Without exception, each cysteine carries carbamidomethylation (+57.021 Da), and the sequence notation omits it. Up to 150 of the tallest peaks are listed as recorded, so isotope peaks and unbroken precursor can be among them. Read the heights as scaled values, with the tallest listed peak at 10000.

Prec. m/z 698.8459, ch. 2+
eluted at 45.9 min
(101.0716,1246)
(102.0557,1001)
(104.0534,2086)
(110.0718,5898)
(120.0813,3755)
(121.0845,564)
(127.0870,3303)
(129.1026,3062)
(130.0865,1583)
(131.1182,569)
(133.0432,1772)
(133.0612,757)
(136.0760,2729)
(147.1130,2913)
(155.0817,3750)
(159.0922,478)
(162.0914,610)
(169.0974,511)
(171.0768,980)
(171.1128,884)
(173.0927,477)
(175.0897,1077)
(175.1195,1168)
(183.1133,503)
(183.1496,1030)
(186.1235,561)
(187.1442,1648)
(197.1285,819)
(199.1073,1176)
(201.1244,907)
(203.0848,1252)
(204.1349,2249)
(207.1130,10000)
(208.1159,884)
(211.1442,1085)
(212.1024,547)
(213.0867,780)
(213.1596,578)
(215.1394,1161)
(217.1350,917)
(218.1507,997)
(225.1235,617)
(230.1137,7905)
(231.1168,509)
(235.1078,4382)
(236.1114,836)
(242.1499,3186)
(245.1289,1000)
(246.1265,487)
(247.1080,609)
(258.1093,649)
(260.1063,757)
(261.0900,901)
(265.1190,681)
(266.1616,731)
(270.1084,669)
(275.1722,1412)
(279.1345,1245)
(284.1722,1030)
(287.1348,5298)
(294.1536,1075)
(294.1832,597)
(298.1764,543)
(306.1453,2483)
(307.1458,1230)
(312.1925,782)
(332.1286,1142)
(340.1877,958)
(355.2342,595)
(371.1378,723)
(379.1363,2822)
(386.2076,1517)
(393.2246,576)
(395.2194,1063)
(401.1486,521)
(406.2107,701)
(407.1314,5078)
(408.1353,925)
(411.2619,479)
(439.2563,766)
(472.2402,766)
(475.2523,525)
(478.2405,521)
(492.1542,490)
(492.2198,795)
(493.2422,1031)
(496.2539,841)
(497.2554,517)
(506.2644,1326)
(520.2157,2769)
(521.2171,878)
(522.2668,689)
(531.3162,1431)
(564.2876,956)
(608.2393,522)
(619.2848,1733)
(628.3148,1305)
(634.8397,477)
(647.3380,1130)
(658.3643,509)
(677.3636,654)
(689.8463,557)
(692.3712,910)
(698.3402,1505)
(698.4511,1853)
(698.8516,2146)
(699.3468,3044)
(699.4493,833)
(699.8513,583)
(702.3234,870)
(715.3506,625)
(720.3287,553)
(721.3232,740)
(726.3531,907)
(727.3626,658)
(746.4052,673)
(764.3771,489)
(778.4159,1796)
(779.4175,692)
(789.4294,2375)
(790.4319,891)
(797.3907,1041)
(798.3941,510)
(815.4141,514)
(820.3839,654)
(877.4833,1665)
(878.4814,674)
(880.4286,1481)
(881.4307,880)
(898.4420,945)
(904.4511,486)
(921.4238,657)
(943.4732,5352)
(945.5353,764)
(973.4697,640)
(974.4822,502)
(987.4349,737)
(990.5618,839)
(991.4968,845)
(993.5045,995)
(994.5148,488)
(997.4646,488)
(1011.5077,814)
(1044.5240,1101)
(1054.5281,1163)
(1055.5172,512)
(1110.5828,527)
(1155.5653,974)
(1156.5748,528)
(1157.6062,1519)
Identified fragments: 147.11 = y1+; 204.13 = y2+; 275.17 = y3+; 406.21 = y4+; 493.24 = y5+; 564.29 = y6+; 677.36 = y7+; 778.42 = y8+; 877.48 = y9+; 990.56 = y10+; 407.13 = b4+; 520.22 = b5+; 619.28 = b6+; 720.33 = b7+; 904.45 = b9+; 991.50 = b10+; 496.25 = b10++; 129.10 = y1-H2O+; 130.09 = y1-NH3+; 186.12 = y2-H2O+; 702.32 = b7-H2O+; 815.41 = b8-H2O+; 973.47 = b10-H2O+; 379.14 = a4+; 492.22 = a5+; 689.85 = precursor-H2O++; 698.85 = precursor++; 260.11 = int MAG; 104.05 = immonium M; 110.07 = immonium H; 408.14 = b4+ M+1; 521.22 = b5+ M+1; 699.35 = precursor++ M+1; 699.85 = precursor++ M+2; 779.42 = y8+ M+1; 878.48 = y9+ M+1
Call: DN[Ammonia-loss]GHLVTIASMAGK - 0.70
Neutral mass: 1395.677 Da

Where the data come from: Digestion enzyme: trypsin. How were the ions fragmented? By HCD.